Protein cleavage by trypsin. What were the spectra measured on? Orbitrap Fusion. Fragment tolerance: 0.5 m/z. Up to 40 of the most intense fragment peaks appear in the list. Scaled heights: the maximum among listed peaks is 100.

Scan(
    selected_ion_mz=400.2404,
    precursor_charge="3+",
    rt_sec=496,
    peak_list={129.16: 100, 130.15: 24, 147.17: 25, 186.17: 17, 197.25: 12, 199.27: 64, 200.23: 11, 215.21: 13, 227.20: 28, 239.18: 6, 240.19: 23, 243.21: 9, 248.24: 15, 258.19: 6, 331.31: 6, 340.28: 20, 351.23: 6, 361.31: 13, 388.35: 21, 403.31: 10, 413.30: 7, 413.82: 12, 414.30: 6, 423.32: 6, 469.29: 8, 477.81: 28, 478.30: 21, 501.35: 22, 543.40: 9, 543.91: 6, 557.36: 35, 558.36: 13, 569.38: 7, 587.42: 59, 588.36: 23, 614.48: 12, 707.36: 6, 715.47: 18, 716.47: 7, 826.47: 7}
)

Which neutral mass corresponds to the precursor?
1197.699 Da, i.e. (m/z − 1.00728) × 3.

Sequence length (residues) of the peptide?
10 residues long.

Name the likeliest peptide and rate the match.
LIEQKPELTK (prob. 0.99)

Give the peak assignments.
y1 +K = 147.17; y2 +T = 248.24; y3 +L = 361.31; y5 +PE = 587.42; y6 +K = 715.47; y6+++ = 239.18; y9++ +IEQ = 543.40; b2 +LI = 227.20; y1-H2O = 129.16; y5-H2O = 569.38; y7-NH3 = 826.47; y7-H2O++ = 413.30; y8-H2O++ = 477.81; a2 = 199.27; y5 iso1 = 588.36; y6 iso1 = 716.47